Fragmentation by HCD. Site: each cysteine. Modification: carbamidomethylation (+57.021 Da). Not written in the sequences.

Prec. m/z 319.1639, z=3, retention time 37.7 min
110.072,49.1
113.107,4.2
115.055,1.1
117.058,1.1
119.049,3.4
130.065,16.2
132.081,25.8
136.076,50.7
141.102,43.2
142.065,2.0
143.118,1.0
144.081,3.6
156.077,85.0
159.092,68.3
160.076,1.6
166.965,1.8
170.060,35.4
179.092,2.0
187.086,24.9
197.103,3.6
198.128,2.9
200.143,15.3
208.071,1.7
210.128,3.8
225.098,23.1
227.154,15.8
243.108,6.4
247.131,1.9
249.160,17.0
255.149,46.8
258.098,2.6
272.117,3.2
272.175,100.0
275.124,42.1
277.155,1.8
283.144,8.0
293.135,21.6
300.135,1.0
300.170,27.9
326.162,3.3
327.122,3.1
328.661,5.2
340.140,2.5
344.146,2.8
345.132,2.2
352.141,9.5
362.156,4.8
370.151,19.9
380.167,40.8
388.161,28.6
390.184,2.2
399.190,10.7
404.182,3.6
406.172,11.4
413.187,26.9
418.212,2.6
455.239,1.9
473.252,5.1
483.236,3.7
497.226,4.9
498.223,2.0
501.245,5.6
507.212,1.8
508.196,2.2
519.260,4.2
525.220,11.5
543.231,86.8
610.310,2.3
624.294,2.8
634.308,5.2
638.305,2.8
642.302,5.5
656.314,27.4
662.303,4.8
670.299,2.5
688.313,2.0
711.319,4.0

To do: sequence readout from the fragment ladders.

For the precursor at m/z 319.1639 in charge state 3+, the neutral mass is 954.470 Da.

y series, read from the C-terminus, starting from water plus a proton (19.018):
y1 156.077: +137.059 = H
y2 293.135: +137.058 = H
y3 380.167: +87.032 = S
y4 543.231: +163.064 = Y
y5 656.314: +113.083 = L/I
Between the last y ion and the whole peptide (MH+): 299.16 = possibly L/I + W

So far the sequence reads [299.16 Da]LYSHH, with masses in place of the unread parts. L = Leu or Ile.

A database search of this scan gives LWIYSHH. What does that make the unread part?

LW accounts for the 299.16 gap (calc. 299.163).
Total: 954.471 Da calculated, 954.470 Da from the precursor.

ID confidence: high
Ion assignments: a2 (272.175); y4 (543.231); y1 (156.077); immonium W (159.092); immonium Y (136.076); immonium H (110.072); y2-18 (275.124); y3 (380.167); internal YSH (388.161); b2 (300.170); y5 (656.314); internal SH (225.098); y2 (293.135); internal YSH-18 (370.151); internal IY-28 (249.160); y4-18 (525.220); internal IYSH (501.245); y5(2+) (328.661); y3-18 (362.156); internal SH-28 (197.103); y4(2+) (272.117); y5-18 (638.305); internal IY (277.155)